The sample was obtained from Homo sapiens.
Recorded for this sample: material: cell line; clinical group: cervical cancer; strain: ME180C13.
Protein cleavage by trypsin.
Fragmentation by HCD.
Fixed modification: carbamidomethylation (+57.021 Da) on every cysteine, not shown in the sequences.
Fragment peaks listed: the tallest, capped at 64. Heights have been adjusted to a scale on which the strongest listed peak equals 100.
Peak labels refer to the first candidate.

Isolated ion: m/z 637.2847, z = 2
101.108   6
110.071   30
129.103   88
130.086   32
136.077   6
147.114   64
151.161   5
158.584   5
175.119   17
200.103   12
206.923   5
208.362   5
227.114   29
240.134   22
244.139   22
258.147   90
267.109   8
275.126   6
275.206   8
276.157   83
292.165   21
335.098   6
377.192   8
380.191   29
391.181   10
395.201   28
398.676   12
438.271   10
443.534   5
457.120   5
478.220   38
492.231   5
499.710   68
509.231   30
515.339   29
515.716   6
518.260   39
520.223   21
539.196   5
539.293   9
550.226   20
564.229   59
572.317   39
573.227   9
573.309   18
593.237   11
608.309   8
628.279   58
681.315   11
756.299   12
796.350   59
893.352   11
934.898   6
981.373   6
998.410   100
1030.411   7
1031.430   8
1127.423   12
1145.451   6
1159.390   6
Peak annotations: y1 (147.114), y2 (276.157), y3 (391.181), y4 (478.220), y5 (593.237), y6 (756.299), y7 (893.352), y8 (1030.411), y8 2+ (515.716), b2 (244.139), b4 (518.260), b5 (681.315), b6 (796.350), b6 2+ (398.676), b8 (998.410), b8 2+ (499.710), b9 2+ (564.229), y1-H2O (129.103), y1-NH3 (130.086), y2-H2O (258.147), b2-NH3 (227.114), b8-NH3 (981.373), prec-H2O 2+ (628.279), int(HH) (275.126), immonium K (101.108), immonium H (110.071), immonium Y (136.077)
Proposed peptide: SRHHYDSDEK
Reliability: 99%
Modified residues: none | Precursor mass error: +5.1 ppm | Cleavages seen: 8 of 9 | Organism: Homo sapiens